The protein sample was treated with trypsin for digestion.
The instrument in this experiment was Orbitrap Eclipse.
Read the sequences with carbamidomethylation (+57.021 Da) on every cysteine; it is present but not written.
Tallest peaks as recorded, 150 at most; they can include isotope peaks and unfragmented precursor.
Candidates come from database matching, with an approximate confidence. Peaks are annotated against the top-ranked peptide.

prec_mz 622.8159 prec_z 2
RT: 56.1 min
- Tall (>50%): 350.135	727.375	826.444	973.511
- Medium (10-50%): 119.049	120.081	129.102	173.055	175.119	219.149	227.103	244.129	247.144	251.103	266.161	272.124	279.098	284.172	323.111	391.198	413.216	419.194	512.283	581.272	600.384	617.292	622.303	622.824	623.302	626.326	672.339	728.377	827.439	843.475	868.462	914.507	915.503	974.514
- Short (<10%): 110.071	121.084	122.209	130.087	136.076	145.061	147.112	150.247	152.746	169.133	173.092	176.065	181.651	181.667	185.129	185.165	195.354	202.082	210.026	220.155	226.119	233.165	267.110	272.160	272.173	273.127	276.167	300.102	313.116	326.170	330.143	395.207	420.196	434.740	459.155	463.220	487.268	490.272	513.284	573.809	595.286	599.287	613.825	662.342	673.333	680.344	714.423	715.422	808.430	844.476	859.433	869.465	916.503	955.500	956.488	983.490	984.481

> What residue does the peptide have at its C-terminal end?
Lysine (K).

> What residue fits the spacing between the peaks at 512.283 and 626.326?
The gap amounts to 114.043; the matching residue is asparagine (N) at residue mass 114.043.

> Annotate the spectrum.
imm. H: 110.071
imm. F: 120.081
imm. F+i: 121.084
y1-H2O: 129.102
y1-NH3: 130.087
a2: 145.061
y1: 147.112
b2: 173.055
int(VF-CO): 219.149
int(VF-CO)+i: 220.155
a3: 244.129
int(VF): 247.144
y2-H2O: 266.161
int(EH): 267.110
b3: 272.124
b3+i: 273.127
y2: 284.172
a4: 391.198
y3-H2O: 395.207
y3: 413.216
b4: 419.194
b4+i: 420.196
y4: 512.283
y4+i: 513.284
y5: 626.326
y6: 727.375
y6+i: 728.377
y7-H2O: 808.430
y7: 826.444
y8-H2O: 955.500
y8-NH3: 956.488
y8: 973.511
y8+i: 974.514

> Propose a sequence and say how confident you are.
N(+0.98)GVFVTNVEHK
P(correct): 98%
Alternatives: -

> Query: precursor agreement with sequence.
The calculated m/z is 622.8171, so the error is -2.0 ppm.

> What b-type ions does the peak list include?
b2, b3 and b4.

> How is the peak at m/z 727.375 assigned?
The identity of the m/z 727.375 peak is y6: the last 6 residues (TNVEHK), charge 1+.

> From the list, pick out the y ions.
y1, y2, y3, y4, y5, y6, y7 and y8.